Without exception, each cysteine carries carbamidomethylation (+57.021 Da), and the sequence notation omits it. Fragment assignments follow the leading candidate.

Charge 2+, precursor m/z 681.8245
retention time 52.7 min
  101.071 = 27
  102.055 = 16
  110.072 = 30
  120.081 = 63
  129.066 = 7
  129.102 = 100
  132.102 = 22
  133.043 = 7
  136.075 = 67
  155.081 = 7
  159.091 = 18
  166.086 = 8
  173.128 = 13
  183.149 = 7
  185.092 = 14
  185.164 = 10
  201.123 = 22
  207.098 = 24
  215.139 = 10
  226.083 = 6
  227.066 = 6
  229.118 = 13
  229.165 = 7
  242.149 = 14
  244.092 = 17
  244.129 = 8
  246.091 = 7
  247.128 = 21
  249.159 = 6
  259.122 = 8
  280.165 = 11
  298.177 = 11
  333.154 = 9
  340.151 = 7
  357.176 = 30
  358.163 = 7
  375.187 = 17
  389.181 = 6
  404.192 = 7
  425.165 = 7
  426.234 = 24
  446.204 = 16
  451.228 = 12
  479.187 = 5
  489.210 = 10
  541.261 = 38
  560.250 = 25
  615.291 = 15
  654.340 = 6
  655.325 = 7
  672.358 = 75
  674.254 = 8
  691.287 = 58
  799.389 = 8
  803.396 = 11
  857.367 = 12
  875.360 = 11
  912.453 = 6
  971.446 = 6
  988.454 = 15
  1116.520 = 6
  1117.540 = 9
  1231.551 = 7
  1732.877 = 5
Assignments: immonium Q = 101.071 | y1 = 132.102 | y2-H2O = 229.118 | b2 = 246.091 | y2 = 247.128 | int. PSL-H2O = 280.165 | int. PSL = 298.177 | y3-H2O = 357.176 | y3-NH3 = 358.163 | y3 = 375.187 | int. PSLQ = 426.234 | int. KDAM = 446.204 | b4 = 489.210 | int. PSLQD = 541.261 | b5 = 560.250 | y6-H2O = 654.340 | y6-NH3 = 655.325 | y6 = 672.358 | b6-NH3 = 674.254 | b6 = 691.287 | y7 = 803.396 | b8-H2O = 857.367 | b8 = 875.360 | b9-NH3 = 971.446 | b9 = 988.454 | b10 = 1116.520 | y10 = 1117.540 | b11 = 1231.551
Best hit: MNKDAMPSLQDL
Confidence: very strong, 99%
Modified residues: none | Theoretical neutral mass: 1361.6319 Da | Matched intensity: 47% | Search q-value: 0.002 | Protein's organism: Mus musculus | Measured neutral mass: 1361.634 Da

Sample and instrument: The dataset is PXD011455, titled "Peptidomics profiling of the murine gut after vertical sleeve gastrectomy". Sample from Mus musculus. The study asks whether raised plasma GLP-1 and PYY after bariatric surgery come from changes in gut hormone production. Peptides were profiled in stomach, intestinal regions and pancreas of mice after vertical sleeve gastrectomy or sham surgery. Conditions of this sample: extract: 80% acetonitrile supernatant, HLB solid phase extraction, reduced and alkylated peptides. The peptides were not produced by a protease digestion step. Run on Q Exactive.